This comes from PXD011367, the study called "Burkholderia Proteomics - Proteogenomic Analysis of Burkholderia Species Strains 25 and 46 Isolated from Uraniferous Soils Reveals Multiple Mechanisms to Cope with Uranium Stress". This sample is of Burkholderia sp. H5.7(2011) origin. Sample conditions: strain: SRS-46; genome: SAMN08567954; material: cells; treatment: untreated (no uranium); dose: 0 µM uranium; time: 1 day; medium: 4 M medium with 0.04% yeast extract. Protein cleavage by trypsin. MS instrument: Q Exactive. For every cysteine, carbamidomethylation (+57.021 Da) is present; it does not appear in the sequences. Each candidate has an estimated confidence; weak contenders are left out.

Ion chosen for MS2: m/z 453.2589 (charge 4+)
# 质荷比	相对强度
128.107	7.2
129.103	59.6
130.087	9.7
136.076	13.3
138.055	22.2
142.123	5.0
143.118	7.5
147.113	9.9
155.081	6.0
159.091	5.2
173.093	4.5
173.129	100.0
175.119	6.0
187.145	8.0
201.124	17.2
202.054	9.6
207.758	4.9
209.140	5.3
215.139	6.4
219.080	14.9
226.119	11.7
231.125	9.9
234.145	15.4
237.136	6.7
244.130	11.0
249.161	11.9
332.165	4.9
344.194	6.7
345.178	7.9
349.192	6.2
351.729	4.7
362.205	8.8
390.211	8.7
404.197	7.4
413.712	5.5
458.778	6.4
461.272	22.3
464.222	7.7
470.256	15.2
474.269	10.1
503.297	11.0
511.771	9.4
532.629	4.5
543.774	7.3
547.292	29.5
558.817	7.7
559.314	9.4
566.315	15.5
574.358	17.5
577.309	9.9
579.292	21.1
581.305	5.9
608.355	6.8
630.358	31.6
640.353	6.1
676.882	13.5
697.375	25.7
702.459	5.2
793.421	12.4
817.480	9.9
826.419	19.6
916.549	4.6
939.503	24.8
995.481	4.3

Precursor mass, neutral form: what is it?
Multiplying (m/z − 1.00728) by 4 gives a neutral mass of 1809.006 Da.

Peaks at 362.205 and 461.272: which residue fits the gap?
The match is valine (V): gap 99.067, residue mass 99.068.

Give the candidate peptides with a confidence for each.
LTDKHVAEVDKLVQSK
P(correct): 99%

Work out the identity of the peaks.
y1 +K 147.113
y2 +S 234.145
y3 +Q 362.205
y4 +V 461.272
y5 +L 574.358
y6 +K 702.459
y6 2+ 351.729
y7 +D 817.480
y8 +V 916.549
y8 2+ 458.778
y10 2+ +AE 558.817
y11 2+ +V 608.355
y12 2+ +H 676.882
y14 3+ +DK 532.629
y15 3+ +T 566.315
b2 +LT 215.139
y1-H2O 129.103
y1-NH3 130.087
y3-H2O 344.194
y3-NH3 345.178
y3-NH3 2+ 173.093
b5-H2O 577.309
a2 187.145
y10 2+ M+1 559.314
Another precursor seems to contribute: SIAM(ox)LEGHLNTR, charge 3, m/z 453.24; its peaks: y1 175.119, b2 201.124, y3 390.211, y4 503.297, y5 640.353, y6 697.375, y7 826.419, y8 939.503